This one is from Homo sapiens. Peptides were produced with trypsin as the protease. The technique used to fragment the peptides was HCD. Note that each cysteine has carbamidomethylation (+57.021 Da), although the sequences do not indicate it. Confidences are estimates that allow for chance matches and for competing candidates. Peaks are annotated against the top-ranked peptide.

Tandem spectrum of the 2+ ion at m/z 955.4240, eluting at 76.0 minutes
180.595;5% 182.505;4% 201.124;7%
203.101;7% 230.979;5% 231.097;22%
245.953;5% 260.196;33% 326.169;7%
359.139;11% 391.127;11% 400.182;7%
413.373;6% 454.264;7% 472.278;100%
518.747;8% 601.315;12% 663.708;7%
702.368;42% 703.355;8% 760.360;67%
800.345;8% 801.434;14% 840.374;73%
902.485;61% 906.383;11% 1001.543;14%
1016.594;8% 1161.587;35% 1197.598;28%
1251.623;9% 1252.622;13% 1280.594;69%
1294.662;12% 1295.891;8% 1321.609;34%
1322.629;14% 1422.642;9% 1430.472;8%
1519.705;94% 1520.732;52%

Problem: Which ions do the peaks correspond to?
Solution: y2 +LK 260.196, y4 +PD 472.278, y5 +E 601.315, y6 +T 702.368, y7 +V 801.434, y8 +T 902.485, y9 +V 1001.543, y10 +C 1161.587, y11 +C 1321.609, y12 +T 1422.642, y13 +P 1519.705, y13++ 760.360, y14++ +C 840.374, b2 +TQ[+0.9840] 231.097, b3 +C 391.127, y4-H2O 454.264, a2 203.101, internal VT 201.124, internal PDL 326.169, internal CPT 359.139

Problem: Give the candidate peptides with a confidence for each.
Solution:
1) TQ[+0.9840]CPTCCVTVTEPDLK: 99%

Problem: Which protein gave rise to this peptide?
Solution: E3 ubiquitin-protein ligase RAD18 (RAD18, Q9NS91), residues 58 to 73.

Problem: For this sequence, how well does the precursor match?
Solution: Theoretical m/z 955.4206; mass error +3.5 ppm.

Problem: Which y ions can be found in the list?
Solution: y2, y4, y5, y6, y7, y8, y9, y10, y11, y12, y13 and y14.

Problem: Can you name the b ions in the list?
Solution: b2 and b3.